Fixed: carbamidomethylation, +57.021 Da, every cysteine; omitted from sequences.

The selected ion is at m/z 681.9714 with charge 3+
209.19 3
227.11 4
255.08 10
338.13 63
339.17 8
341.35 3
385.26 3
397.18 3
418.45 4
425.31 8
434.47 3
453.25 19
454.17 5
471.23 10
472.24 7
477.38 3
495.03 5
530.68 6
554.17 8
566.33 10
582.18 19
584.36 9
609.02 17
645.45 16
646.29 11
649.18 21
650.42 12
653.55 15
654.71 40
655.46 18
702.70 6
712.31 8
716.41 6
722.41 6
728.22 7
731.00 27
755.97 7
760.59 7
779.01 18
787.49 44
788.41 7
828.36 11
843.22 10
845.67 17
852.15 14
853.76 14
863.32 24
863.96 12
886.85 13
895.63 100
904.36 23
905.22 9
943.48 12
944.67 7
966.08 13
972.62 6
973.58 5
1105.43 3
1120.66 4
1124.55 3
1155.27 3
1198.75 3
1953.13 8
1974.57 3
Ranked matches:
1. (+42.01)-LDSELKNMQDM(+15.99)VEDYR (prob. 80%)
Peak identities: y2 at 338.13, y3 at 453.25, y3 2+ at 227.11, y4 at 582.18, y5 2+ at 341.35, y6 at 828.36, y7 at 943.48, b6 at 728.22, b10 2+ at 609.02, b14 2+ at 853.76, b13-H2O 2+ at 787.49, y3 isotope at 454.17, y7 isotope at 944.67

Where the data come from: In terms of species, the sample is from Arabidopsis thaliana. Peptides were generated by digestion with trypsin. Which instrument? LTQ Orbitrap Velos. MS2 resolution: low (0.5 m/z tolerance).